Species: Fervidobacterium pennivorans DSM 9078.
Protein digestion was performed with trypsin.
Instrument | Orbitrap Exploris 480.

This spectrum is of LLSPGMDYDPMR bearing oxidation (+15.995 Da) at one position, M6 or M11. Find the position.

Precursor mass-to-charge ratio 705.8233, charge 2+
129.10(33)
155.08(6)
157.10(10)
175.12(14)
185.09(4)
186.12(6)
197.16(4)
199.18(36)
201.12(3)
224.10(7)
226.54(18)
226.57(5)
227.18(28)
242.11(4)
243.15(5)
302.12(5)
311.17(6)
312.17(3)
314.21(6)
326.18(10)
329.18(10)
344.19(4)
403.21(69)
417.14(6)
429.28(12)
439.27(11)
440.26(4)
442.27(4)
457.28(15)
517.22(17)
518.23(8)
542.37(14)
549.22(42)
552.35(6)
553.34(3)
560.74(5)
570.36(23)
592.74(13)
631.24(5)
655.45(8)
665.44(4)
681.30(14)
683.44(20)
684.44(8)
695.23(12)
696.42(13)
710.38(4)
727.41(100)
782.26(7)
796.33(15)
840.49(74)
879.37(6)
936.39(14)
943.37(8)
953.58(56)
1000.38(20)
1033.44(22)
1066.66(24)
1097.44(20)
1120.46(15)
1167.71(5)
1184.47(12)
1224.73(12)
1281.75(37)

It is on M6, making the peptide LLSPGM(ox)DYDPMR. It is M6, and not M11, that fits y3 at 403.21, y5 at 681.30 and y6 at 796.33.

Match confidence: high, 99%
Assignments:
y3 403.21
y9^2+ 549.22
a2 199.18
b2 227.18
y9-CH4SO 1033.44
y9 1097.44
y8 1000.38
y9-CH4SO^2+ 517.22
y10-CH4SO 1120.46
y6 796.33
y8-CH4SO 936.39
y1 175.12
y5 681.30
y10^2+ 592.74
y10 1184.47
PGM(ox)DYD internal 695.23
y4 518.23
y7 943.37
SPG-H2O internal 224.10
b3 314.21
PGM(ox)D internal 417.14
y7-CH4SO 879.37
y10-CH4SO^2+ 560.74
PGM(ox) internal 302.12
SPG internal 242.11